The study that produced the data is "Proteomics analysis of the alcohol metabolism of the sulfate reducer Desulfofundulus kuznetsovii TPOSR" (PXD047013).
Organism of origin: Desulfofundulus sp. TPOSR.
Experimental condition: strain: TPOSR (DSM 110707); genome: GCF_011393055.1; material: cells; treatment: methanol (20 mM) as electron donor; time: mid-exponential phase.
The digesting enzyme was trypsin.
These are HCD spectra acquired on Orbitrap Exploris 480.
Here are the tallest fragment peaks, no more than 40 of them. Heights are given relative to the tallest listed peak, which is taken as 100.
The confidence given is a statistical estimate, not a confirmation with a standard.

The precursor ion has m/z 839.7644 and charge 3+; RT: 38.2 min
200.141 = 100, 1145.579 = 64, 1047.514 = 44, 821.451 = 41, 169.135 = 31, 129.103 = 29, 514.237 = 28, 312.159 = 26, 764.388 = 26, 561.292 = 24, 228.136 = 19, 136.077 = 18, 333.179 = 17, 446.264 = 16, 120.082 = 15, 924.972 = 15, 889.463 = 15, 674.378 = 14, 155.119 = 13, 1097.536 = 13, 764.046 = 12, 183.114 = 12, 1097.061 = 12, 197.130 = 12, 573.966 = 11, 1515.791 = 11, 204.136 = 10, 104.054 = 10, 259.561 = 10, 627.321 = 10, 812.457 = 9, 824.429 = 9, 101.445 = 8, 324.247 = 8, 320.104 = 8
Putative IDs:
1. NLPVDMAIEEKENNVFIDIEGK: very likely, 90%
Molecular formula: C110H177N27O38S; Theoretical neutral mass: 2516.2469 Da; Share of listed intensity explained: 73%; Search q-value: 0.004; Observed mass: 2516.271 Da; Termini: one end was not made by the enzyme; Residues whose order the peaks leave open: N1-L2, D5-V15, G21-K22
Ions assigned: 200.141: a2, 1145.579: y20++, 1047.514: y18++, 821.451: y7, 169.135: internal PV-CO, 129.103: y1-H2O, 514.237: internal PVDMA, 312.159: internal PVD, 561.292: y5, 228.136: b2, 333.179: y3, 446.264: y4, 120.082: F immonium, 674.378: y6, 1097.061: y19++, 197.130: internal PV, 204.136: y2, 104.054: M immonium, 627.321: internal PVDMAI